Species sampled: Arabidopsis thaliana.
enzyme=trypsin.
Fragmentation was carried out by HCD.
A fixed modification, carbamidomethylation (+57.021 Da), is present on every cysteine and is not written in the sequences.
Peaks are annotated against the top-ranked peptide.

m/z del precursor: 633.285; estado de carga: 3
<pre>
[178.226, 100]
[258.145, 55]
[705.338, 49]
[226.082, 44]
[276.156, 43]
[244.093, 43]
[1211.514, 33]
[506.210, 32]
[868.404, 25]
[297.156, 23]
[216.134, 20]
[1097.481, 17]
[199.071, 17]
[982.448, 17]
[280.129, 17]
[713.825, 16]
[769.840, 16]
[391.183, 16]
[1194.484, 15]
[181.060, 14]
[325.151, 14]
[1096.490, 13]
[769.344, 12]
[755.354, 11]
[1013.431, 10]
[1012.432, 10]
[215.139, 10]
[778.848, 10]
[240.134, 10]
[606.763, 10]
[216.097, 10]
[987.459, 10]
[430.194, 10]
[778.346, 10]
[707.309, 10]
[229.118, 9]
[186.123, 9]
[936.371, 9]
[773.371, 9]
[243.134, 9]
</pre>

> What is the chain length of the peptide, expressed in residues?
16 residues long.

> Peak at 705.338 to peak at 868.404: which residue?
They sit 163.066 apart, and that matches tyrosine (Y) (residue mass 163.063).

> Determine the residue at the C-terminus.
Lysine [K].

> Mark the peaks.
a2	216.097
SK internal	216.134
b2-H2O	226.082
VE internal	229.118
b2	244.093
y2-H2O	258.145
y2	276.156
b3-H2O	325.151
y3	391.183
NVES internal	430.194
y4	506.210
y6	705.338
y12++	713.825
y13-H2O++	769.344
y13-NH3++	769.840
y13++	778.346
y13++ isotope	778.848
y7	868.404
y8	982.448
b9-H2O	1012.432
b9-H2O isotope	1013.431
y9	1096.490
y10-NH3	1194.484
y10	1211.514

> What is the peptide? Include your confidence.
{"ENVESKDNNYAKDDEK": "99%"}